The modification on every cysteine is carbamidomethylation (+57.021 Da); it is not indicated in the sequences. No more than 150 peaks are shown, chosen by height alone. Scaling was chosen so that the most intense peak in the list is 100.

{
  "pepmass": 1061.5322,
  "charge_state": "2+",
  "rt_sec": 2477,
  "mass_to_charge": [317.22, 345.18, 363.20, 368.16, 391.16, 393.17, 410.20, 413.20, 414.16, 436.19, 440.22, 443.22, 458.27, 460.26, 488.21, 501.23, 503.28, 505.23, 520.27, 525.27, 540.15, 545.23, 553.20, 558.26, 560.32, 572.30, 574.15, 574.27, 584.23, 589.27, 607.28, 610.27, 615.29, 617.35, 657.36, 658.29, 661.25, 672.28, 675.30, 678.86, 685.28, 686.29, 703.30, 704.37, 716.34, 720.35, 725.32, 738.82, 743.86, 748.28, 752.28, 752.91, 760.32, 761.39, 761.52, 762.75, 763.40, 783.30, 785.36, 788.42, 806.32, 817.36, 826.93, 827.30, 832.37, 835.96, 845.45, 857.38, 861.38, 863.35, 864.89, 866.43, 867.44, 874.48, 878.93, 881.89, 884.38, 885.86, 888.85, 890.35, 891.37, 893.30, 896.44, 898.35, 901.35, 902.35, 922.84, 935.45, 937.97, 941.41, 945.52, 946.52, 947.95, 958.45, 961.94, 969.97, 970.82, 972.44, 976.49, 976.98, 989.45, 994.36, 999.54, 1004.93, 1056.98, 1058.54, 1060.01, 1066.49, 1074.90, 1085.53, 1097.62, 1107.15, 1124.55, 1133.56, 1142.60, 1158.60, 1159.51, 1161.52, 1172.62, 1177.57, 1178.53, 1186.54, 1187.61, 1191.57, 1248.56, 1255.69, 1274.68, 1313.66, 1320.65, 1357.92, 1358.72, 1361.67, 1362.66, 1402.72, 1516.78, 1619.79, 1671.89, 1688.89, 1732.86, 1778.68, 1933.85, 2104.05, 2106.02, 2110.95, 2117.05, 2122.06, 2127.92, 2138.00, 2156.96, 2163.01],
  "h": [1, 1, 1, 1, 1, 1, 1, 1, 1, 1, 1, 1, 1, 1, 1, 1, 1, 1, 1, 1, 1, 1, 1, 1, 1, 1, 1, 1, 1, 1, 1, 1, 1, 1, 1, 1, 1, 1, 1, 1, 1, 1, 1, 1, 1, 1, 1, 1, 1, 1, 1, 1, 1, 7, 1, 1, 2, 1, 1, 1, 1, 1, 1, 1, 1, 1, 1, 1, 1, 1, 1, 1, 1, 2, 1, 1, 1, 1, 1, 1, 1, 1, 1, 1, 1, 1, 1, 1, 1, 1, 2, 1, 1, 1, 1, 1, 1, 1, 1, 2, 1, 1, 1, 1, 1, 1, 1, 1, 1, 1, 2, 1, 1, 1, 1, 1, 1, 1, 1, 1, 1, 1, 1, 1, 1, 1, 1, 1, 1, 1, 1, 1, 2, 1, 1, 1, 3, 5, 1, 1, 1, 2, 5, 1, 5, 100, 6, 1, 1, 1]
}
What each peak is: 317.22: y3 +LGK; 560.32: y5 +GW; 617.35: y6 +G; 704.37: y7 +S; 761.39: y8 +G; 874.48: y9 +I; 945.52: y10 +A; 1274.68: y13 +SEI; 1402.72: y14 +Q; 1516.78: y15 +N; 866.43: y17^2 +NT; 947.95: y18^2 +Y; 976.49: y19^2 +G; 1248.56: b12; 1361.67: b13 +I; 1619.79: b17; 488.21: b5-NH3; 589.27: b6-NH3; 703.30: b7-NH3; 2122.06: precursor; 946.52: y10 iso1
Hits:
1) GIGYNTNQSEIAIGSGGWLGK, probability 30%
2) GIGYNTNQSEIAIGSGGWIGK, probability 30%
I/L variants: identical fragment masses.
Observed mass: 2121.050 Da

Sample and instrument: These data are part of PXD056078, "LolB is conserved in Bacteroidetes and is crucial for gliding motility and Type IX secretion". Biological source: Flavobacterium johnsoniae. Digestion: trypsin. The instrument was timsTOF Pro.